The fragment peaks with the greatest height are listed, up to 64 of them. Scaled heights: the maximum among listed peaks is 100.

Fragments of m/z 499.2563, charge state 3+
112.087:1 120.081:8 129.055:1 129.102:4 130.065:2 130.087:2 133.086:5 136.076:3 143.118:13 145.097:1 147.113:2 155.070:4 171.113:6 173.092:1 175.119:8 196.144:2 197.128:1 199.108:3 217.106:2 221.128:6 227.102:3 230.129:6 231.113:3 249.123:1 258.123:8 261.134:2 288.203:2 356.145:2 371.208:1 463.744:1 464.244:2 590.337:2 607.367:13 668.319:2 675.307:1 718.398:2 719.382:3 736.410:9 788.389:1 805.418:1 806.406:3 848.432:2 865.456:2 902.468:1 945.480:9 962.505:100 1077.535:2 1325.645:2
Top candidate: VATFDPEEYRLR
Estimated probability: 0.99
Modifications: none | Calculated mass: 1494.7467 Da | Precursor mass error: +0.3 ppm | Backbone bonds with an ion: 8 of 11 | Protein match: Uncharacterized protein (BG04_3993, A0A0B6ALD3) | Protein positions: 127-138 | Order not fixed by the main ion series: V1-A2, T3-F4, Y9-R10
Explained peaks:
immonium R-NH3 112.087
immonium F 120.081
immonium Y 136.076
a2 143.118
internal AT-CO 145.097
b2 171.113
internal AT 173.092
y1 175.119
internal PE-CO 199.108
internal TF-CO 221.128
internal PE 227.102
internal TF-H2O 231.113
internal TF 249.123
y2 288.203
internal PEE 356.145
y4-NH3 590.337
y4 607.367
internal PEEYR 675.307
y5-H2O 718.398
y5-NH3 719.382
y5 736.410
internal PEEYRL 788.389
y6-NH3 848.432
y6 865.456
y7-NH3 945.480
y7 962.505
y8 1077.535
y10 1325.645

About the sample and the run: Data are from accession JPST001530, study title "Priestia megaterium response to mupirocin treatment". Source organism: Priestia megaterium NBRC 15308 = ATCC 14581. Proteomic analysis of Priestia megaterium cells on a Q Exactive mass spectrometer. Sample details: strain: NBRC 15308 (ATCC 14581). For digestion, trypsin was used. Source instrument: Q Exactive.